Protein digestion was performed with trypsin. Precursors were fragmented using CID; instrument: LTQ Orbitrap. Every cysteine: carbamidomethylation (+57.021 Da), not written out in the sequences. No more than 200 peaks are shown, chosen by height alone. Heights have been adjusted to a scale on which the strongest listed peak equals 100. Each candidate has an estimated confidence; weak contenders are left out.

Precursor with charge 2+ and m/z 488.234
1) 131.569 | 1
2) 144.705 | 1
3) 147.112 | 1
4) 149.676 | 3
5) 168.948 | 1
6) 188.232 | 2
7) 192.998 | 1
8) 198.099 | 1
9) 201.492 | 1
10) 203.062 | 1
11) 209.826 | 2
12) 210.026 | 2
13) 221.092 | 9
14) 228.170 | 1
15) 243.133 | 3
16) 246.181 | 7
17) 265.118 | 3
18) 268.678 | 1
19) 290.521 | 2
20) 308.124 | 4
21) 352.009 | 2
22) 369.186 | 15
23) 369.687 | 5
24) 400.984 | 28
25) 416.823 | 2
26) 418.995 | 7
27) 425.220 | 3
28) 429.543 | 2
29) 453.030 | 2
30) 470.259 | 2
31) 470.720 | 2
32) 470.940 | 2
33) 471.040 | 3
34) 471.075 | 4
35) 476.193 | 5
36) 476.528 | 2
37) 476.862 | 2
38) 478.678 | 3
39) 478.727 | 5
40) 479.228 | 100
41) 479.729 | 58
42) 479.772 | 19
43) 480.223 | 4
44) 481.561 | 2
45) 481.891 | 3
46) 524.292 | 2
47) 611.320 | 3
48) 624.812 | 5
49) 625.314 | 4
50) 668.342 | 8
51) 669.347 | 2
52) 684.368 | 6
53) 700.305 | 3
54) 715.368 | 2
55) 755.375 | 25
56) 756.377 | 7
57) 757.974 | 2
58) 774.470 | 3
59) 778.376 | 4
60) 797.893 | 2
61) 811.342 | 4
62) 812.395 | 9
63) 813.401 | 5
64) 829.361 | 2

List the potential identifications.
{"YGSGSVFMK": "high"}

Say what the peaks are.
147.112 (y1) | 425.220 (y3) | 524.292 (y4) | 611.320 (y5) | 668.342 (y6) | 755.375 (y7) | 812.395 (y8) | 221.092 (b2) | 308.124 (b3) | 829.361 (b8) | 369.186 (y7-H2O²⁺) | 811.342 (b8-H2O) | 479.228 (prec-H2O²⁺) | 369.687 (y7-H2O²⁺ iso1) | 479.729 (prec-H2O²⁺ iso1) | 669.347 (y6 iso1) | 756.377 (y7 iso1) | 813.401 (y8 iso1)

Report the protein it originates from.
Small ribosomal subunit protein uS5 (rpsE, P66578), residues 89 to 97.

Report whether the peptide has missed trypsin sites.
There are none.

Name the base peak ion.
That peak, m/z 479.228, is prec-H2O²⁺: the whole peptide after loss of water.

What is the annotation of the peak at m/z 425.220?
Identity of m/z 425.220: y3 - the last 3 residues (FMK), charge 1+.